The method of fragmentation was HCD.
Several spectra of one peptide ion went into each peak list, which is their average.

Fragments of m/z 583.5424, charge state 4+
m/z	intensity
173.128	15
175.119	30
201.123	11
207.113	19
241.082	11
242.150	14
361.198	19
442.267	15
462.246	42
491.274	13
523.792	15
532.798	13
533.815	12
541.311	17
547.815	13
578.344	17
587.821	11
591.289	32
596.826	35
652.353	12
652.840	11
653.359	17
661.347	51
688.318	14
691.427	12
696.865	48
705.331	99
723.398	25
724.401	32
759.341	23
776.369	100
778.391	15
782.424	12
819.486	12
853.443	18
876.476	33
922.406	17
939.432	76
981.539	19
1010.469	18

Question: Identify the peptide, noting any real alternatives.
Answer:
1. GKHVGVLQGSTQEAYANETWR (prob. 0.99)

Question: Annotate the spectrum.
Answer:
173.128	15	?
175.119	30	y1
201.123	11	?
207.113	19	?
241.082	11	?
242.150	14	int LQ
361.198	19	y2
442.267	15	?
462.246	42	y3
491.274	13	?
523.792	15	b11-18(2+)
532.798	13	b11(2+)
533.815	12	?
541.311	17	?
547.815	13	?
578.344	17	b6
587.821	11	b12-18(2+)
591.289	32	y4
596.826	35	b12(2+)
652.353	12	?
652.840	11	b13-17(2+)
653.359	17	?
661.347	51	b13(2+)
688.318	14	?
691.427	12	b7
696.865	48	b14(2+)
705.331	99	y5
723.398	25	?
724.401	32	?
759.341	23	y6-17
776.369	100	y6
778.391	15	b15(2+)
782.424	12	?
819.486	12	b8
853.443	18	?
876.476	33	?
922.406	17	y7-17
939.432	76	y7
981.539	19	?
1010.469	18	y8